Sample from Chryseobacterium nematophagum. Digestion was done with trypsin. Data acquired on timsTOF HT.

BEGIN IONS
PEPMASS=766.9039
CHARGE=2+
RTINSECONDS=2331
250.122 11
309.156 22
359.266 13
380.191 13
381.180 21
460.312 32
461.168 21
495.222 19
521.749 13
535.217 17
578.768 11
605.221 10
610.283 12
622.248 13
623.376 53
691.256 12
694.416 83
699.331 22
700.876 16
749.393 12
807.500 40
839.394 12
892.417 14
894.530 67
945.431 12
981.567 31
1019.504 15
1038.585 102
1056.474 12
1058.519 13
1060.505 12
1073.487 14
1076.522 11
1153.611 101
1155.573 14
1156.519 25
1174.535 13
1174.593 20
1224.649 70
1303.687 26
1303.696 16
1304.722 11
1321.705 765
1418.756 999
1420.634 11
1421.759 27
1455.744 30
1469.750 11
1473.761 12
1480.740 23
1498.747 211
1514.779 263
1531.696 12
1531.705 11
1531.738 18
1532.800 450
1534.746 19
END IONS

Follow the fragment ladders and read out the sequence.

A precursor at m/z 766.9039 with charge 2+ means a neutral mass of 1531.793 Da.

y series, read from the C-terminus, beginning at water plus a proton (19.018):
y(n) 359.266: +340.248 = an unassigned stretch
y(n) 460.312: +101.046 = T
y(n) 623.376: +163.064 = Y
y(n) 694.416: +71.040 = A
y(n) 807.500: +113.084 = L/I
y(n) 894.530: +87.030 = S
y(n) 981.567: +87.037 = S
y(n) 1038.585: +57.018 = G
y(n) 1153.611: +115.026 = D
y(n) 1224.649: +71.038 = A
y(n) 1321.705: +97.056 = P
y(n) 1418.756: +97.051 = P
Taking the last y ion from MH+ leaves 114.04 = N

The b-ion series, read from the N-terminus, with a start of 1.007 (one proton):
b(n) 309.156: +308.149 = an unassigned stretch
b(n) 380.191: +71.035 = A
b(n) 495.222: +115.031 = D
b(n) 839.394: +344.172 = an unassigned stretch
b(n) 1073.487: +234.093 = a gap that may be A + Y, or F + S, or H + P (this step gives no order)
b(n) 1174.535: +101.048 = T
Subtract the last b ion from the whole peptide (MH+, less water): 340.25 = an unassigned stretch

These steps get as far as NPPADGSSLAYT[340.248], leaving the gaps open. L = Leu or Ile.

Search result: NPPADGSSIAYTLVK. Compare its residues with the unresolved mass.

LVK weighs 340.247, for the gap of 340.248.
Total: 1531.788 Da calculated, 1531.793 Da from the precursor.

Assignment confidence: high, 99%
Fragment ions:
1418.756 → y(14)+
1321.705 → y(13)+
1532.800 → precursor+
1038.585 → y(10)+
1153.611 → y(11)+
694.416 → y(6)+
1224.649 → y(12)+
894.530 → y(8)+
623.376 → y(5)+
807.500 → y(7)+
460.312 → y(4)+
981.567 → y(9)+
1303.687 → y(13)-H2O+
1156.519 → b(12)-H2O+
309.156 → b(3)+
381.180 → internal PPAD
495.222 → b(5)+
535.217 → b(6)-NH3+
700.876 → y(14)-H2O++
1073.487 → b(11)+
892.417 → b(10)-H2O+
1174.535 → b(12)+
359.266 → y(3)+
380.191 → b(4)+
622.248 → b(7)-NH3+
839.394 → b(9)+
1056.474 → b(11)-NH3+